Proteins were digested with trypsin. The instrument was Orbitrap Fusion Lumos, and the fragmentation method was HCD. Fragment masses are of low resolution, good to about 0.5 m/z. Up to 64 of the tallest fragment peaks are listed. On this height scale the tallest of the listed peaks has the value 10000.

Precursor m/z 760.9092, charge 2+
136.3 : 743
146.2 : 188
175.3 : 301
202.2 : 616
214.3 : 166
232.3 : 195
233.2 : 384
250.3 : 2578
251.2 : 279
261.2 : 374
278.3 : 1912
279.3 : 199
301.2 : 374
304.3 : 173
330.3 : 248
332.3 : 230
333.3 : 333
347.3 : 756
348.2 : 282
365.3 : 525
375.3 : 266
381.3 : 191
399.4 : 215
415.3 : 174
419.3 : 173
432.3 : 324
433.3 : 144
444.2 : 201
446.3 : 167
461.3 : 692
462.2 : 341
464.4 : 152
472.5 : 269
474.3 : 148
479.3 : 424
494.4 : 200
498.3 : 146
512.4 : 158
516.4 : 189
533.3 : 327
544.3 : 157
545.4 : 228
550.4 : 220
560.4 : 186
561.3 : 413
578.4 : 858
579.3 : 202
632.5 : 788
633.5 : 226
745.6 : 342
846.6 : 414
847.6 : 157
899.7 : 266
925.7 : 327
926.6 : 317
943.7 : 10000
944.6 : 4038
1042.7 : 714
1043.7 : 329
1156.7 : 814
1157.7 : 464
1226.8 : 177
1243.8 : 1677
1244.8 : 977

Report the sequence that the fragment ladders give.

The precursor at m/z 760.9092, charge 2+, has a neutral mass of 1519.804 Da.

y series from the C-terminal end, starting value H2O + H+ (19.018):
y1 175.3: +156.3 = R
y2 232.3: +57.0 = G
y3 333.3: +101.0 = T
y4 432.3: +99.0 = V
y5 545.4: +113.1 = L/I
y6 632.5: +87.1 = S
y7 745.6: +113.1 = L/I
y8 846.6: +101.0 = T
y9 943.7: +97.1 = P
y10 1042.7: +99.0 = V
y11 1156.7: +114.0 = N
y12 1243.8: +87.1 = S
Remaining mass between the last y ion and MH+: 277.0 = maybe N + Y; order not shown

Reading from the N-terminal end, the b series starts at a proton (1.007):
b2 278.3: +277.3 = maybe N + Y; order not shown
b3 365.3: +87.0 = S
b4 479.3: +114.0 = N
b5 578.4: +99.1 = V

From these steps alone: [277.3]SNVPTLSLVTGR. Leu and Ile weigh the same, so both are written L.

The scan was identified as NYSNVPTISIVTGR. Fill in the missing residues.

- NY: calculated 277.106, observed 277.3
Calculated mass 1519.799 Da; observed 1519.804 Da.

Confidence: near certain
Ions assigned: 943.7 = y9 | 944.6 = y9+i | 250.3 = a2 | 278.3 = b2 | 1243.8 = y12 | 1244.8 = y12+i | 578.4 = b5 | 1156.7 = y11 | 632.5 = y6 | 347.3 = b3-H2O | 136.3 = imm(Y) | 1042.7 = y10 | 461.3 = b4-H2O | 365.3 = b3 | 1157.7 = y11+i | 479.3 = b4 | 846.6 = y8 | 561.3 = b5-NH3 | 261.2 = b2-NH3 | 745.6 = y7 | 333.3 = y3 | 1043.7 = y10+i | 925.7 = y9-H2O | 432.3 = y4 | 175.3 = y1 | 472.5 = y9^2 | 545.4 = y5 | 633.5 = y6+i | 550.4 = a5 | 579.3 = b5+i | 232.3 = y2 | 560.4 = b5-H2O | 214.3 = y2-H2O | 847.6 = y8+i